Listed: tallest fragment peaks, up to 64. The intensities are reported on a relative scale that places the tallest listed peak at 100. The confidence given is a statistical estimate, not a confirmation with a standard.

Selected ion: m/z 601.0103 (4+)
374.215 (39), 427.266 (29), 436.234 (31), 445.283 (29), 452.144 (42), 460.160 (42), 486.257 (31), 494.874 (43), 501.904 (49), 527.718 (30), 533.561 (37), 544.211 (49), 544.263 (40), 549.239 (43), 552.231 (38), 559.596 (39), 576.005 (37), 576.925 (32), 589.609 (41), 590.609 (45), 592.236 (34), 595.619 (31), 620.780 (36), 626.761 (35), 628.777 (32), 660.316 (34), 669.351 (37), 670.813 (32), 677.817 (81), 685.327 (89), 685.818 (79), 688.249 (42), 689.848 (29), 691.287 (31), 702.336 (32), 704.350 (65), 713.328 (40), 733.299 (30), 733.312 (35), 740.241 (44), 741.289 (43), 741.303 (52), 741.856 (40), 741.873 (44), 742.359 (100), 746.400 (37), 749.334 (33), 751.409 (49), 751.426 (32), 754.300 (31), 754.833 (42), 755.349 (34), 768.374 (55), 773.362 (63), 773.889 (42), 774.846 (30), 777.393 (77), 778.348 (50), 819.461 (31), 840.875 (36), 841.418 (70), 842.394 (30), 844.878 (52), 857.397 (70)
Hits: unassigned

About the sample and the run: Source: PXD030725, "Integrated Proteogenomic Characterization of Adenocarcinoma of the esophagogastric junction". Species: Homo sapiens. Sample details: material: esophagogastric junction tissue. Digested with trypsin. These spectra were measured on autoflex.